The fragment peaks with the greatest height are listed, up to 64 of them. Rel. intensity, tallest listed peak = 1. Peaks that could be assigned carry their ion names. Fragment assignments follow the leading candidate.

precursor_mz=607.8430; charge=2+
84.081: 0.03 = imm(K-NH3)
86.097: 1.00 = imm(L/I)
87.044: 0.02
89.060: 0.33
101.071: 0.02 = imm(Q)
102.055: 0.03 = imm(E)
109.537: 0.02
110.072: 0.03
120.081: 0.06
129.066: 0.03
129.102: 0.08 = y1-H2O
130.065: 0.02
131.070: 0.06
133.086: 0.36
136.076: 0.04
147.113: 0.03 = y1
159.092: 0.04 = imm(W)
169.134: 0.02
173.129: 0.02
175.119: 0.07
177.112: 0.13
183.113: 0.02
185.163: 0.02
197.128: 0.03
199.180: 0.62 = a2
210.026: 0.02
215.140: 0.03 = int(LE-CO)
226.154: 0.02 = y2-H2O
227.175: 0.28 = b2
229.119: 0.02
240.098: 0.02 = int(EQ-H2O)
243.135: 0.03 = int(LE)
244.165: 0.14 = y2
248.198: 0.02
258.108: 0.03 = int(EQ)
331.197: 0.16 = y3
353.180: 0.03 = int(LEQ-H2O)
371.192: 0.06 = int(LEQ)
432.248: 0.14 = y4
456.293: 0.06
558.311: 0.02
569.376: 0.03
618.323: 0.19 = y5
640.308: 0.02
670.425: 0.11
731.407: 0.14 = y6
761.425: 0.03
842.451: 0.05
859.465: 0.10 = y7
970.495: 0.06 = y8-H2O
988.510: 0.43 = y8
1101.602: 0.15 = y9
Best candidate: ILEQLWTSPK
Reliability: very high
Could also be: -
Mods: none
Elemental formula: C57H91N13O16
Calculated mass: 1213.6707 Da
Share of listed intensity explained: 70%
Bond coverage: 9 of 9
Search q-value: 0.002
Source protein: Enoyl-CoA hydratase (RAM_34200, A0A9R0UC17)
Precursor neutral mass: 1213.671 Da
Residues the ladder does not order: none

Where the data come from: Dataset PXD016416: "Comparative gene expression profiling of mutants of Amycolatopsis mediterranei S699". The material is from Amycolatopsis mediterranei S699. Conditions of this sample: material: cells. The enzyme used for digestion was trypsin. Recorded on Q Exactive.